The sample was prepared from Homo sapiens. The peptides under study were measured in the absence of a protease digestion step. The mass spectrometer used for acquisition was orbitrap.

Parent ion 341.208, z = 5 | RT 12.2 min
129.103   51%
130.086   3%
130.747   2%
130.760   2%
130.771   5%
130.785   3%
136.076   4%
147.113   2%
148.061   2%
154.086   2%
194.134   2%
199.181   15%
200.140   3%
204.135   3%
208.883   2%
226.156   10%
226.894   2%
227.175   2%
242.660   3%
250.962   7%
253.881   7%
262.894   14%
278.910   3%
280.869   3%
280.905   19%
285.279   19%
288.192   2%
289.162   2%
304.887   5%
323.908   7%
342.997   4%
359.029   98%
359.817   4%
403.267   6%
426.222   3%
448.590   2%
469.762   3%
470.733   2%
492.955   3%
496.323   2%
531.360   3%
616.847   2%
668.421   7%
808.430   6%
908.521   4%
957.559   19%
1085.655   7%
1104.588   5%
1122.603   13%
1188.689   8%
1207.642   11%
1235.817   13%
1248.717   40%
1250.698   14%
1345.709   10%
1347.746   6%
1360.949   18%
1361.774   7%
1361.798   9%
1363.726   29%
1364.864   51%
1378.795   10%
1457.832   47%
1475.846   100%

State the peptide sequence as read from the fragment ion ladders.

The precursor sits at m/z 341.208 with charge 5+, so the neutral mass is 1701.004 Da.

The y-ion series, read from the C-terminus, with a start of 19.018 (water plus a proton):
y1 147.113: +128.095 = K
y2 204.135: +57.022 = G
y4 403.267: +199.132 = a gap (could be A + K, in either order)
y5 531.360: +128.093 = K
y6 668.421: +137.061 = H
y 1122.603: +454.182 = a gap (residues unknown)
y 1250.698: +128.095 = K
y 1378.795: +128.097 = K
y 1475.846: +97.051 = P
Remainder from the last y ion to MH+: 226.16 = perhaps L/I + L/I

Combined: (226.16 Da)PKK(454.182 Da)HK(199.132 Da)GK. These steps give only the mass of each gap.

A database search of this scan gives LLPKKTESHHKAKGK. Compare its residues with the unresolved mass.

- LL: calculated 226.168, observed 226.16
- TESH: calculated 454.181, observed 454.182
- AK: calculated 199.132, observed 199.132
The peptide's calculated mass is 1701.005 Da.

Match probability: 0.99
Ion assignments: {"y1-H2O": 129.103, "y1-NH3": 130.086, "y1": 147.113, "a2": 199.181, "y2": 204.135, "b2": 227.175, "y4": 403.267, "y5": 531.360, "y11-H2O²⁺": 616.847, "y6": 668.421, "y10-H2O": 1104.588, "y10": 1122.603, "y11": 1250.698, "y12-NH3": 1361.774, "y12": 1378.795, "y13-H2O": 1457.832, "y13": 1475.846}